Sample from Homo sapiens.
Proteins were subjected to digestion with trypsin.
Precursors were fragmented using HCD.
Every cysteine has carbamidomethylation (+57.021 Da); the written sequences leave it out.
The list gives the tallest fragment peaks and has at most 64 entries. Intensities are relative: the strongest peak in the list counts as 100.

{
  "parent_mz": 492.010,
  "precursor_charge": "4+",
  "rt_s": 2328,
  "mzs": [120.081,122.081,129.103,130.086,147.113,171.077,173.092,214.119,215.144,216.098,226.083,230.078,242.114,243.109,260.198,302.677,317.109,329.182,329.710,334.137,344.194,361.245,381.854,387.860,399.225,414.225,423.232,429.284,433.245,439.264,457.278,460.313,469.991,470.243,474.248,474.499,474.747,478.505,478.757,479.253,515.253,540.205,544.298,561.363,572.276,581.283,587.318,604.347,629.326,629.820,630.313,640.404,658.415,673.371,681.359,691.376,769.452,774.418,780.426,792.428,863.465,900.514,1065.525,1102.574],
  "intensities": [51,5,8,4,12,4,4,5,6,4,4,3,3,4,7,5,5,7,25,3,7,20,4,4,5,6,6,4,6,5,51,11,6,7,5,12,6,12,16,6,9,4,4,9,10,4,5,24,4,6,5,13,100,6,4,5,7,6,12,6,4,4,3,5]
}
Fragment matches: 658.415 y6, 457.278 b4, 120.081 F immonium, 329.710 y6^2, 604.347 b5, 361.245 y3, 640.404 y6-18, 147.113 y1, 460.313 y4, 561.363 y5, 129.103 y1-18, 344.194 b3, 260.198 y2, 329.182 int(SQI), 769.452 y7-17, 673.371 b6-18, 792.428 b7, 423.232 b8-18^2, 774.418 b7-18, 691.376 b6, 1102.574 y10, 399.225 int(PTVT), 317.109 int(SDN), 439.264 b4-18, 302.677 b5^2, 581.283 b11-18^2, 216.098 int(SQ), 863.465 b8, 900.514 y8, 130.086 y1-17, 629.326 y12-17^2, 429.284 a4, 173.092 int(TA), 243.109 int(NQ), 1065.525 b10, 230.078 int(DN)
Candidates: {"KSQIFSTASDNQPTVTIK": "strong, 90%"}
Modifications: none
Monoisotopic mass: 1964.0215 Da
Matched intensity: 72%
Backbone bonds with an ion: 13 of 17
Source protein: Endoplasmic reticulum chaperone BiP (HSPA5, P11021)
Position in protein: 447-464
Organism: Homo sapiens
Stretches of unproven order: K1-Q3, S9-D10, N11-Q12